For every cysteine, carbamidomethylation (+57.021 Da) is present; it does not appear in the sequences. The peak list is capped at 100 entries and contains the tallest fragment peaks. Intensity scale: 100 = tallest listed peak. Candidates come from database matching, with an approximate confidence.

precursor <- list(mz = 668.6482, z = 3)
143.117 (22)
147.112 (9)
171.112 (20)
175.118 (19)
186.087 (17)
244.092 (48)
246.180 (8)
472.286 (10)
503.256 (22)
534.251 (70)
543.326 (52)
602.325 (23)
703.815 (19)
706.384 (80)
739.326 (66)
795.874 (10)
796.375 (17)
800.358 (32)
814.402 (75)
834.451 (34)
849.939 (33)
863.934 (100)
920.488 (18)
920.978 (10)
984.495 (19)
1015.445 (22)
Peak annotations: 175.118 = y1, 534.251 = y4, 800.358 = y6, 1015.445 = y8, 703.815 = y11(2+), 739.326 = y12(2+), 795.874 = y13(2+), 171.112 = b2, 143.117 = a2, 796.375 = y13(2+) isotope
Potential peptides:
* VANEIAYDLSQHEPMMR: 0.99
Mods: none
Chemical formula: C85H134N24O28S2
Precursor mass error: -0.7 ppm
Explained intensity: 35%
Cleavages seen: 8 of 16
Protein's organism: Pseudomonas putida
Neutral mass: 2002.923 Da

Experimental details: The sample derives from Pseudomonas putida KT2440. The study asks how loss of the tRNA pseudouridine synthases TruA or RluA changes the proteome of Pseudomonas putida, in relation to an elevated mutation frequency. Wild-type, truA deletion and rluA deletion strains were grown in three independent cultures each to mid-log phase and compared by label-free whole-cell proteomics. Proteins were cut into peptides with trypsin. Instrument | LTQ Orbitrap XL.